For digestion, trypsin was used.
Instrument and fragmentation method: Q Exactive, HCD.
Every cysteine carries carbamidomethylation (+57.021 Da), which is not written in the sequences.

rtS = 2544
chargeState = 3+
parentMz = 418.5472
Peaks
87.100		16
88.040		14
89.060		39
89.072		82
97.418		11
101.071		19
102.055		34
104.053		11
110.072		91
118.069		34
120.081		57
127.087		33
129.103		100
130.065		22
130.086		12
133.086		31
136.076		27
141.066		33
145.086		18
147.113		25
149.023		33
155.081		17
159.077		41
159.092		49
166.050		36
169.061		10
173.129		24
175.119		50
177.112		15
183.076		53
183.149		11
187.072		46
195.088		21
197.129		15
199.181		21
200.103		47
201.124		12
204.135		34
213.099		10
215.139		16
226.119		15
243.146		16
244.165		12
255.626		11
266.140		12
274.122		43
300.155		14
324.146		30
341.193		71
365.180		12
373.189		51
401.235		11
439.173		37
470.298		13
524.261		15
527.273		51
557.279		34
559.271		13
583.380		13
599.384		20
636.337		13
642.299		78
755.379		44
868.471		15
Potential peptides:
#1 AQGELLDWHGK: 99%
Modified residues: none
Formula: C56H84N16O17
Monoisotopic mass: 1252.6200 Da
Share of listed intensity explained: 42%
Backbone bonds with an ion: 8 of 10
Fragment assignments:
- Imm-D, 88.04
- Imm-Q, 101.07
- Imm-E, 102.06
- Imm-H, 110.07
- y1-H2O+, 129.10
- y1-NH3+, 130.09
- y1+, 147.11
- Imm-W, 159.09
- b2-NH3+, 183.08
- b2+, 200.10
- y2+, 204.14
- y4-NH3++, 255.63
- int GEL, 300.16
- y3+, 341.19
- int DWH, 439.17
- y4+, 527.27
- y5+, 642.30
- y6+, 755.38
- y7+, 868.47